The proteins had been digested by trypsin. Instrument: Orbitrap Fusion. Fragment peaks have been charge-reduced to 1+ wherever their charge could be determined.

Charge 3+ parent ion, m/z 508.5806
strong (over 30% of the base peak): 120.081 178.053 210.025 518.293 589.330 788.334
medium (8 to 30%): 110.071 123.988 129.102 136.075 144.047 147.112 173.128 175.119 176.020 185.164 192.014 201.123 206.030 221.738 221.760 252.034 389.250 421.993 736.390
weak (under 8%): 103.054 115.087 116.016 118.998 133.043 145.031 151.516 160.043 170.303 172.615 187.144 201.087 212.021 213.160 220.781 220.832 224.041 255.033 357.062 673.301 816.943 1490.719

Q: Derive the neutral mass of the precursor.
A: It comes to 1522.720 Da, via (m/z − 1.00728) × 3.

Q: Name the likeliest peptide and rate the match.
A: LRDAGC(+57.02)DFAETLR
Assignment confidence: 99%

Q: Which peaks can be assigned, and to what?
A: {"175.12": "y1", "389.25": "y3", "518.29": "y4", "589.33": "y5", "673.30": "b6", "788.33": "b7", "201.09": "int. AE", "120.08": "imm. F", "133.04": "imm. C(cam)"}

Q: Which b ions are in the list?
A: b6 and b7.